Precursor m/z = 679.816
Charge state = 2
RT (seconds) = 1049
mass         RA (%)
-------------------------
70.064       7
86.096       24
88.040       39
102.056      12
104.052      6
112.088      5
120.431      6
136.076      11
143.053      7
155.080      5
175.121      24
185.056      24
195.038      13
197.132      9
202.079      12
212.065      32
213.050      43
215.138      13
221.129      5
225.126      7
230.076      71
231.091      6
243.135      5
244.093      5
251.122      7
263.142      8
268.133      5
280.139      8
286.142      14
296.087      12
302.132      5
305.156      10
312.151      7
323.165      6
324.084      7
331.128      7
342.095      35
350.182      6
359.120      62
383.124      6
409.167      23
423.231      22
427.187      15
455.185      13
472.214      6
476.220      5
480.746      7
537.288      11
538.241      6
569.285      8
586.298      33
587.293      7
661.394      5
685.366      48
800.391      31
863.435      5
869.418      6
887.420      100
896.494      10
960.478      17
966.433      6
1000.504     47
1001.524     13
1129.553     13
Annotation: 887.420: y7; 230.076: b2; 359.120: b3; 685.366: y5; 1000.504: y8; 213.050: b2-17; 88.040: a1; 342.095: b3-17; 586.298: y4; 212.065: b2-18; 800.391: y6; 86.096: imm L/I; 175.121: y1; 423.231: y3; 1129.553: y9; 215.138: int. EL-28; 455.185: b4-17; 1001.524: y8 isotope; 102.056: imm E; 202.079: a2; 136.076: imm Y; 305.156: y2-17; 263.142: int. VY; 331.128: a3; 587.293: y4 isotope; 225.126: int. EL-18; 869.418: y7-18; 302.132: int. SDV; 244.093: int. NE; 243.135: int. EL; 112.088: imm R-17
Peptide: DNELSDVYTFR
How sure: almost certain, 99%
Calculated monoisotopic mass: 1357.6150 Da
Intensity explained: 73%
Cleavages seen: 8 of 10
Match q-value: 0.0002
From protein: Tektin (727267, A0A7M7G0F1)
Protein positions: 233-243
Measured neutral mass: 1357.617 Da
Termini: one end was not made by the enzyme
Order taken from the database: D1-N2, T9-F10

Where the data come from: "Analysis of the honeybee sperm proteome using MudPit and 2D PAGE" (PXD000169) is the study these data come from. Organism(s): Apis mellifera. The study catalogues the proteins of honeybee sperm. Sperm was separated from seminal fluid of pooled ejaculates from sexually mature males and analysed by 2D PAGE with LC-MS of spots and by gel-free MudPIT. Experimental condition: material: sperm; time: adult male, 2-3 weeks after emergence; method: MudPIT, strong cation exchange then C18, Agilent QTOF. Digestion protease: trypsin.